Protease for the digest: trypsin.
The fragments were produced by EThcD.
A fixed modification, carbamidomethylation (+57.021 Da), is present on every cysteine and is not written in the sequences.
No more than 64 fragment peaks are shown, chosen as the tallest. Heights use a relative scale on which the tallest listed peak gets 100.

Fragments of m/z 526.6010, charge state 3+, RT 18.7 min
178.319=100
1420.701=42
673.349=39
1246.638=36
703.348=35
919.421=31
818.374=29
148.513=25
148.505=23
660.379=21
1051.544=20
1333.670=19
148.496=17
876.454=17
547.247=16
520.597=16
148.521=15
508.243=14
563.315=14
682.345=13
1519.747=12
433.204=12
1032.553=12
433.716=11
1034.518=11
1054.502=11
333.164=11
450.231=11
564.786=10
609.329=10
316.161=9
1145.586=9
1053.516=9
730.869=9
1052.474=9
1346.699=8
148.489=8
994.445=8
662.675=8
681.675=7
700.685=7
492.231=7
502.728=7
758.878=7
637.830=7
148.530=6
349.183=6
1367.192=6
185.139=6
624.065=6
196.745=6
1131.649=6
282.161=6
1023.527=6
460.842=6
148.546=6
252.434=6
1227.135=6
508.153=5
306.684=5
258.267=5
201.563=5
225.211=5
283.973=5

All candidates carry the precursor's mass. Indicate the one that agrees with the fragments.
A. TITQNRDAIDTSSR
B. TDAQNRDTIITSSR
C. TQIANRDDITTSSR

Answer B: TDAQNRDTIITSSR.

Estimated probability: 99%
Matched peaks:
282.161,y5(2+)
333.164,z3
349.183,y3
433.204,c4
450.231,y4
508.243,b9(2+)
520.597,p-18(3+)
547.247,c5
563.315,y5
564.786,b10(2+)
637.830,z11(2+)
660.379,z6
673.349,z12(2+)
703.348,c6
730.869,z13(2+)
818.374,c7
876.454,z8
919.421,c8
1032.553,z9
1145.586,c10
1246.638,c11
1333.670,c12
1346.699,z12+1
1420.701,c13